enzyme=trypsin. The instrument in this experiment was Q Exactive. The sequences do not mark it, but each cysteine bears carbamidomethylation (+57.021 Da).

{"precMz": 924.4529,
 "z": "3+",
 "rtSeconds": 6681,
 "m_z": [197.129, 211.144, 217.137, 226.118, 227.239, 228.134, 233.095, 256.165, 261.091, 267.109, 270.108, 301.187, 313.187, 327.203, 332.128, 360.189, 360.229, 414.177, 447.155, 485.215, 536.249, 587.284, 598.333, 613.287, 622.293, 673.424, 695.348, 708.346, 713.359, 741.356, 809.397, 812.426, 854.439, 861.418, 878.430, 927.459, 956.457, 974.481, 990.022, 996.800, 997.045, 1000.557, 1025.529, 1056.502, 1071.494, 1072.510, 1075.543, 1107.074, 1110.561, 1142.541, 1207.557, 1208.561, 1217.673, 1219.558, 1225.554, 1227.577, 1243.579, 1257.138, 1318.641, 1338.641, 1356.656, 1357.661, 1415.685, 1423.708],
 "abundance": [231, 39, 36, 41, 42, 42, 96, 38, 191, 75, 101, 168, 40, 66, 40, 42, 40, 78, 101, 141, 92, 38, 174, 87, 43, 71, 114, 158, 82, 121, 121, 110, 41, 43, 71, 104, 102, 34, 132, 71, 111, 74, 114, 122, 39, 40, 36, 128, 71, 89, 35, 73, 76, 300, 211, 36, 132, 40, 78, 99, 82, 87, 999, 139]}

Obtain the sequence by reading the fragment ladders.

Given a precursor m/z of 924.4529 and a charge of 3+, the neutral mass equals 2770.337 Da.

y ions: C-terminus first, starting mass water plus a proton (19.018):
y? 598.333: +579.315 = a gap, not read here
y? 713.359: +115.026 = D
y? 812.426: +99.067 = V
y? 927.459: +115.033 = D
y? 1056.502: +129.043 = E
y? 1219.558: +163.056 = Y
y? 1318.641: +99.083 = V
y? 1415.685: +97.044 = P
Delta mass, final y ion to intact peptide (MH+): 1355.66 = a gap, not read here

b ladder from the N-terminus, baseline proton = 1.007:
b2 267.109: +266.102 = possibly E + H (order not shown)
b3 414.177: +147.068 = F
b4 485.215: +71.038 = A
b6 695.348: +210.133 = possibly L/I + P (order not shown)
b? 809.397: +114.049 = tentatively N, or G + G
b? 956.457: +147.060 = F
b? 1071.494: +115.037 = D
b? 1142.541: +71.047 = A
b? 1243.579: +101.038 = T
b? 1356.656: +113.077 = L/I

Partial sequence: [266.102 Da]FA[210.133 Da][114.049 Da]FDATLPVYEDVD[579.315 Da]. Each L may be isoleucine.

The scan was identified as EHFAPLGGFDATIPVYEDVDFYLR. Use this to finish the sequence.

- EH: calculated 266.102, observed 266.102
- PL: calculated 210.137, observed 210.133
- GG: calculated 114.043, observed 114.049
- FYLR: calculated 579.317, observed 579.315
The peptide's calculated mass is 2770.328 Da.

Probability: 98%
Annotation: int PV (197.129), int PL (211.144), int LGG (228.134), b2+ (267.109), int PVY (360.189), b3+ (414.177), b4+ (485.215), b10++ (536.249), int PLGGFD (587.284), y4+ (598.333), b12-H2O++ (613.287), b12++ (622.293), b6+ (695.348), y11++ (708.346), y5+ (713.359), b8+ (809.397), y6+ (812.426), y7+ (927.459), b9+ (956.457), y8+ (1056.502), b10+ (1071.494), b11+ (1142.541), y9+ (1219.558), b12-H2O+ (1225.554), b12+ (1243.579), y10+ (1318.641), b13-H2O+ (1338.641), b13+ (1356.656), b13+ iso1 (1357.661), y11+ (1415.685)